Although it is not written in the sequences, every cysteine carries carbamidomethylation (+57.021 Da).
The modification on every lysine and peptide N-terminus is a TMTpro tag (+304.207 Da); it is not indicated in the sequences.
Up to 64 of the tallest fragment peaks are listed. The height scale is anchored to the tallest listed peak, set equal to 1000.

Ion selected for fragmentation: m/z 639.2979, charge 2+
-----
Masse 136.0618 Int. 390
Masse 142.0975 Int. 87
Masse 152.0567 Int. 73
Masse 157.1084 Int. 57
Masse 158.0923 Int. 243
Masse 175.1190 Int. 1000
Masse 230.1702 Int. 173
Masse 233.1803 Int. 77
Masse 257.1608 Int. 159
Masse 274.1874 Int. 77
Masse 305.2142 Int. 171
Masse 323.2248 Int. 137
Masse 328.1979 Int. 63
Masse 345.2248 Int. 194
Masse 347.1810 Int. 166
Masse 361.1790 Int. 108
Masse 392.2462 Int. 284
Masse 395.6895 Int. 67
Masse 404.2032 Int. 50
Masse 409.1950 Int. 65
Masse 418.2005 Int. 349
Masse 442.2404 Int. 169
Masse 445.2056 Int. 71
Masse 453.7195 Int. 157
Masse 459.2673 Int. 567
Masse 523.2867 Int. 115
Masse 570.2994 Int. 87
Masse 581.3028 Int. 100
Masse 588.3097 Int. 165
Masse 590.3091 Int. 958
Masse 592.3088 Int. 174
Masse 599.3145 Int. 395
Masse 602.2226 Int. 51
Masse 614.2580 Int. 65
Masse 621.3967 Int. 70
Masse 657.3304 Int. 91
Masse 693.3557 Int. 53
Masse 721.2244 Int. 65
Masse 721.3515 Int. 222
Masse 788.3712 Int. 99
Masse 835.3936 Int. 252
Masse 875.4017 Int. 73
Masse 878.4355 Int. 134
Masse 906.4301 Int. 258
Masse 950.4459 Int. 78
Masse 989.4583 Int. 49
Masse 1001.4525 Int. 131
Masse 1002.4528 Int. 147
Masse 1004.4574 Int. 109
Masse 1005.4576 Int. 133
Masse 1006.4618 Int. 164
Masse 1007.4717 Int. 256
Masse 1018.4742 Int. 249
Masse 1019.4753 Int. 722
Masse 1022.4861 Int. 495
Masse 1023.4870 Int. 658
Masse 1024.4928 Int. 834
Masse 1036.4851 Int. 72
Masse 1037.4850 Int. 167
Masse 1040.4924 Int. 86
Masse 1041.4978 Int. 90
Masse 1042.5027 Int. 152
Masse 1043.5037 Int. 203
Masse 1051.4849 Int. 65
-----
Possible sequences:
1) SMS[Phospho]ENAVR, firm
Modified residues: phosphorylation on S3; Error: +0.4 ppm; Share of listed intensity explained: 41%; Backbone bonds with an ion: 7 of 7; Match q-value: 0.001; Source protein: Mitochondrial fission factor (Mff, Q6PCP5); Taxon: Mus musculus; Precursor neutral mass: 1276.581 Da; Order taken from the database: none
Ion assignments: {"y1-H2O": 157.1084, "y1-NH3": 158.0923, "y1": 175.1190, "y2-NH3": 257.1608, "y2": 274.1874, "tag ion": 305.2142, "y3-NH3": 328.1979, "y3": 345.2248, "b1": 392.2462, "y4-NH3": 442.2404, "y4": 459.2673, "b2": 523.2867, "y5-H2O": 570.2994, "y5": 588.3097, "parent-H3PO4(2+)": 590.3091, "b3-H3PO4": 592.3088, "y6-H3PO4": 657.3304, "b4-H3PO4": 721.3515, "y7-H3PO4": 788.3712, "b5-H3PO4": 835.3936, "b6-H3PO4": 906.4301}

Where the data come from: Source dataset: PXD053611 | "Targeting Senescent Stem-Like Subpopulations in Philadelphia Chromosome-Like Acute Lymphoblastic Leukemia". Organism: Mus musculus. Digest: trypsin. The instrument in this experiment was Q Exactive HF; ions were fragmented by HCD.